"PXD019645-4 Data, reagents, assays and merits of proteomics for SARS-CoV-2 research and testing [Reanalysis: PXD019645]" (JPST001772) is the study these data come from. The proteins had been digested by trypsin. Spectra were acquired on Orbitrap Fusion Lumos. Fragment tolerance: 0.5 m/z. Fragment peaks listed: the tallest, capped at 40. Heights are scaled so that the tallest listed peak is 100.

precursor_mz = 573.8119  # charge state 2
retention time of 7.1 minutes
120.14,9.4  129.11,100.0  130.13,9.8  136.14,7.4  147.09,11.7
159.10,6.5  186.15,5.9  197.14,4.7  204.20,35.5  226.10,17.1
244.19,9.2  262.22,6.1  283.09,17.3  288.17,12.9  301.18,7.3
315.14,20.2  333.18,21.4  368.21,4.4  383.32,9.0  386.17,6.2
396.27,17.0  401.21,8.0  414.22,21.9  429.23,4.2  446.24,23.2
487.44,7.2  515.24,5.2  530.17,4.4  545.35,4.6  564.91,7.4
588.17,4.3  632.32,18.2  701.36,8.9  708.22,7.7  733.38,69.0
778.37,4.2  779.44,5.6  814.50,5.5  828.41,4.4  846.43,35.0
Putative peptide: GDKITWIEGK - 99%
Mods: none | Precursor error: +1.0 ppm | Order not shown by the fragments: D2-K3
Matched peaks: [(147.09, "y1"), (204.20, "y2"), (333.18, "y3"), (446.24, "y4"), (632.32, "y5"), (733.38, "y6"), (846.43, "y7"), (545.35, "y9++"), (301.18, "b3"), (414.22, "b4"), (515.24, "b5"), (701.36, "b6"), (814.50, "b7"), (129.11, "y1-H2O"), (186.15, "y2-H2O"), (315.14, "y3-H2O"), (429.23, "y4-NH3"), (828.41, "y7-H2O"), (283.09, "b3-H2O"), (396.27, "b4-H2O"), (386.17, "a4"), (564.91, "prec-H2O++"), (159.10, "immonium W")]